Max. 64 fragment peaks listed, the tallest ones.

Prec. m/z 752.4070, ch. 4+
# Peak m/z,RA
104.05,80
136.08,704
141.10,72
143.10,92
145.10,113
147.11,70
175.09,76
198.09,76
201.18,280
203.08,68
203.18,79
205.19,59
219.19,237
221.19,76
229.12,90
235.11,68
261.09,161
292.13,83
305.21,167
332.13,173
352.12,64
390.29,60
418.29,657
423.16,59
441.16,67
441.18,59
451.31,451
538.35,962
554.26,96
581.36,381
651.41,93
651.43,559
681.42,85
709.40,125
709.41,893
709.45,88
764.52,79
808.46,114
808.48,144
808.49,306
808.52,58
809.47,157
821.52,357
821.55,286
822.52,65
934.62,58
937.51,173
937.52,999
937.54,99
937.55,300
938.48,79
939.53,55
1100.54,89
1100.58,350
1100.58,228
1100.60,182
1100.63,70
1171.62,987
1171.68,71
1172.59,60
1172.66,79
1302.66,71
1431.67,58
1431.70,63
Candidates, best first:
#1 [iTRAQ8plex]-LYQVEYAMEAIGNAGSAIGILSK[iTRAQ8plex] - 0.70
#2 [iTRAQ8plex]-LYQVEYAMEAIGNAGTAIGVLSK[iTRAQ8plex] - 0.25
Neutral mass: 3005.599 Da
What each peak is for the first candidate: 451.31 is y1, 538.35 is y2, 651.43 is y3, 764.52 is y4, 821.55 is y5, 934.62 is y6, 418.29 is b1, 581.36 is b2, 709.41 is b3, 808.49 is b4, 937.54 is b5, 1100.58 is b6, 1171.62 is b7, 1302.66 is b8, 1431.70 is b9, 390.29 is a1, 681.42 is a3, 175.09 is AM-CO internal, 203.08 is AM internal, 229.12 is VE internal, 235.11 is YA internal, 261.09 is ME internal, 292.13 is YQ internal, 332.13 is AME internal, 104.05 is imm M, 136.08 is imm Y

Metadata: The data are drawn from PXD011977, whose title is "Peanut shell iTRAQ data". The biological source of the sample is Arachis hypogaea. Sample details: run type: fraction series; material: shell; extract: high-pH reversed-phase peptide fraction; itraq channels: mixed treatment conditions. The protease here was trypsin. Acquisition instrument: TripleTOF 5600.